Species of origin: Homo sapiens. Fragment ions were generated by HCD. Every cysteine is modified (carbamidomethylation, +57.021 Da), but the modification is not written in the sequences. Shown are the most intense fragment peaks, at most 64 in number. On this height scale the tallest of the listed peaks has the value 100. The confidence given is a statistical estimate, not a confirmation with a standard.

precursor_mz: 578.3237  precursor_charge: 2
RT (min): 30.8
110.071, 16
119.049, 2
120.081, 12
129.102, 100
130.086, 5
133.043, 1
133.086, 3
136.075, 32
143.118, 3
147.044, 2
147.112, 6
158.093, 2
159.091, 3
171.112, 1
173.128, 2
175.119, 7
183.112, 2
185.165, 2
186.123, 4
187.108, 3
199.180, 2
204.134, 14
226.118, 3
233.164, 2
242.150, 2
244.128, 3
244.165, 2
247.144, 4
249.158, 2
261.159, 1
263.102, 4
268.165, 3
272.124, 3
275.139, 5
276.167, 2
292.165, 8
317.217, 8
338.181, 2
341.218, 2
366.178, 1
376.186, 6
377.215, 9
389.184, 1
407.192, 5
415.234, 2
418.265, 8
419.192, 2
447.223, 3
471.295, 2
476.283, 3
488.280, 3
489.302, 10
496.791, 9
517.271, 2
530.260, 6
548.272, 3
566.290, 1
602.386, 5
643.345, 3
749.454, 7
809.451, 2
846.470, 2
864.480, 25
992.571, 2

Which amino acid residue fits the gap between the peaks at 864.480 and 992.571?
The distance between the peaks is 128.091, which fits the residue mass of lysine (K), 128.095.

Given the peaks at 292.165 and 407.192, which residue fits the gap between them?
The separation is 115.027, consistent with aspartate (D) at residue mass 115.027.

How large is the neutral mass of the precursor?
Take the m/z, subtract 1.00728, multiply what remains by 2, and you get 1154.633 Da.

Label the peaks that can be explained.
147.11 y1, 204.13 y2, 317.22 y3, 418.27 y4, 489.30 y5, 602.39 y6, 749.45 y7, 864.48 y8, 992.57 y9, 496.79 y9++, 292.17 b2, 407.19 b3, 129.10 y1-H2O, 130.09 y1-NH3, 186.12 y2-H2O, 187.11 y2-NH3, 471.30 y5-H2O, 846.47 y8-H2O, 488.28 y9-NH3++, 275.14 b2-NH3, 389.18 b3-H2O, 143.12 LG-CO internal, 171.11 LG internal, 233.16 FI-CO internal, 244.13 KD internal, 261.16 FI internal, 263.10 DF internal, 376.19 DFI internal, 447.22 DFIA internal, 120.08 imm. F, 136.08 imm. Y

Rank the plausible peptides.
YKDFIATLGK [99%]

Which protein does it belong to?
Prostatic acid phosphatase (ACP3, P15309), residues 184 to 193.

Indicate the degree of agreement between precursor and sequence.
We calculate m/z 578.3241, so the error is -0.6 ppm.

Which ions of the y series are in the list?
y1, y2, y3, y4, y5, y6, y7, y8 and y9.